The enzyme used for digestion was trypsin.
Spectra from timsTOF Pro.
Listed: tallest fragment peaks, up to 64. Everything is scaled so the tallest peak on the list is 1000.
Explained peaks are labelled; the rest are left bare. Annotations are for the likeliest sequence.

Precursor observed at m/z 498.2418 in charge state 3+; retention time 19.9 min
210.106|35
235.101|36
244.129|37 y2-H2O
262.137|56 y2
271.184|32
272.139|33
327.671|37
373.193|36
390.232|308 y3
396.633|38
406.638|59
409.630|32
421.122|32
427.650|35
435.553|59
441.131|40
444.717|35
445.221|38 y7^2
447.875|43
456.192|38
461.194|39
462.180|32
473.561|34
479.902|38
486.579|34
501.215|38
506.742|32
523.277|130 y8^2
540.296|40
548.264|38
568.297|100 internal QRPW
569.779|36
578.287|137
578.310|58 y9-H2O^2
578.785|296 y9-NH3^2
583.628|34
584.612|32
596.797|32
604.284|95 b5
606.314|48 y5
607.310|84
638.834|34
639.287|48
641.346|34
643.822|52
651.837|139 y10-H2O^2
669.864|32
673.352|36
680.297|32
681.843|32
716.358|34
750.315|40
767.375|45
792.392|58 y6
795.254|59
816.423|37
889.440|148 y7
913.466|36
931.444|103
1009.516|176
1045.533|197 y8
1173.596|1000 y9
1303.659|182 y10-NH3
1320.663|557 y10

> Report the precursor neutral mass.
In daltons, 1491.704, from (m/z − 1.00728) × 3.

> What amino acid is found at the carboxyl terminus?
The residue is lysine (K).

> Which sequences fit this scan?
GDFQRPWTDKDK
Conf.: 0.99

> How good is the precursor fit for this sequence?
Error -4.7 ppm vs. calculated m/z 498.2442.

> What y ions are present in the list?
y2, y3, y5, y6, y7, y8, y9 and y10.

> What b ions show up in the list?
b5.